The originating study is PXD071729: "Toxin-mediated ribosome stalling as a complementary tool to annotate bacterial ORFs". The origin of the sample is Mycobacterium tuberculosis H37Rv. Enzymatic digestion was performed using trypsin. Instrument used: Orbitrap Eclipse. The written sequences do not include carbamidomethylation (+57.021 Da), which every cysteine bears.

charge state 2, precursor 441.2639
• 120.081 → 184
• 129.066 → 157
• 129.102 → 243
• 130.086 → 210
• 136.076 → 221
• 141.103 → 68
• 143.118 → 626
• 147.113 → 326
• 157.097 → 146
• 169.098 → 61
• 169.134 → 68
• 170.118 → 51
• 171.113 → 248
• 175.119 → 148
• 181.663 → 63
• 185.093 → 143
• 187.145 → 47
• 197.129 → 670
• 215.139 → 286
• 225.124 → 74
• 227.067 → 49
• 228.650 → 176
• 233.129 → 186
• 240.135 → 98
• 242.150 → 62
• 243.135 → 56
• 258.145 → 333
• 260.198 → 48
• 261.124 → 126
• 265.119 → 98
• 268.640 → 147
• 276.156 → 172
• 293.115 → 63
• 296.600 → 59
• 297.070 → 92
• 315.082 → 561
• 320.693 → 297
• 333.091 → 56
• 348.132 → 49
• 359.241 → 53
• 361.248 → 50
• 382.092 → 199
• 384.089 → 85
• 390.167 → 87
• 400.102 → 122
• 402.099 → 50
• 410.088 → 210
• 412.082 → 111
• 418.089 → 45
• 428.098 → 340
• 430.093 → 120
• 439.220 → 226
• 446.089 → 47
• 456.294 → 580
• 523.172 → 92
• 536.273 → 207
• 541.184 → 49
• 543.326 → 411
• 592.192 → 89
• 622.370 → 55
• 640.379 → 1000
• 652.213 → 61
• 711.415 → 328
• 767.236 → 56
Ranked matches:
1. GIAPSPALR - near certain
Modified residues: none | Formula: C39H68N12O11 | Calculated mass: 880.5131 Da | Error: +0.2 ppm | Bonds covered: 6 of 8 | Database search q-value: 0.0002 | Protein: Mannose-1-phosphate guanylyltransferase (manB, L7N6A5) | Protein positions: 239-247 | Species: Mycobacterium tuberculosis
Fragment matches:
143.118 → a2
171.113 → b2
175.119 → y1
228.650 → y4++
242.150 → b3
320.693 → y6++
359.241 → y3
456.294 → y4
543.326 → y5
622.370 → y6-H2O
640.379 → y6
711.415 → y7